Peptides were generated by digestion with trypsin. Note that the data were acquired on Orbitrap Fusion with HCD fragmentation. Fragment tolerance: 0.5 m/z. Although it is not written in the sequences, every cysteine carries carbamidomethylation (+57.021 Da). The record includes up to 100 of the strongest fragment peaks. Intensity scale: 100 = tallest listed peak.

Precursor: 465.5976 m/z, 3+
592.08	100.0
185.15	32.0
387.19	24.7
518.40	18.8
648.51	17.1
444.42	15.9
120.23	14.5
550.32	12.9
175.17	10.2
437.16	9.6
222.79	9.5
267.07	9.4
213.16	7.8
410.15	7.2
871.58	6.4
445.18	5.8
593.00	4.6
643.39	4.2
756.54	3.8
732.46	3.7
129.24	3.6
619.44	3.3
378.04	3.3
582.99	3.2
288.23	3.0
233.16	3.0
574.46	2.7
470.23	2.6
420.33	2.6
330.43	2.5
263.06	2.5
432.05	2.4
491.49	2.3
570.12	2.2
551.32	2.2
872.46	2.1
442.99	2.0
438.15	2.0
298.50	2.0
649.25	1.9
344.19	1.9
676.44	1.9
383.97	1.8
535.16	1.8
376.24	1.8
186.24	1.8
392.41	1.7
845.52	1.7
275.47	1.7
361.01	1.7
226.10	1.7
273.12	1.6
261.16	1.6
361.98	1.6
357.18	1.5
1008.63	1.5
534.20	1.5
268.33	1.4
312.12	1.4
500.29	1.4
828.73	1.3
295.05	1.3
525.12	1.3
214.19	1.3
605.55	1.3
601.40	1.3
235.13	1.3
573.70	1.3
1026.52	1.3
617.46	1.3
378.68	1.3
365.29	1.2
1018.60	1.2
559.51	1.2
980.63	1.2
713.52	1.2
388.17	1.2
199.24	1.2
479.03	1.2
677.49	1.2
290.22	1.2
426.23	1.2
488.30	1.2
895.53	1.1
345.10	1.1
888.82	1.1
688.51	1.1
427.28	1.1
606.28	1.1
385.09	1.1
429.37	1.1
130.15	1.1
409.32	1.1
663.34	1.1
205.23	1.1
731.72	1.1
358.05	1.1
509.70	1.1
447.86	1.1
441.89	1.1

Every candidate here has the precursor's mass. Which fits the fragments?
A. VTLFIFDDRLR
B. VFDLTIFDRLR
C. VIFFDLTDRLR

(C)
Per candidate, the matched b and y ions number 7 for A, 9 for B and 12 for C.

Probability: 99%
Fragment annotation: y9 2+ (592.08), a2 (185.15), y6 2+ (387.19), y8 2+ (518.40), y10 2+ (648.51), y3 (444.42), Imm-F (120.23), y1 (175.17), y3 2+ (222.79), b2 (213.16), y7-NH3 (871.58), y5-NH3 (643.39), y6-NH3 (756.54), y9-H2O 2+ (582.99), y2 (288.23), y7-NH3 M+1 (872.46)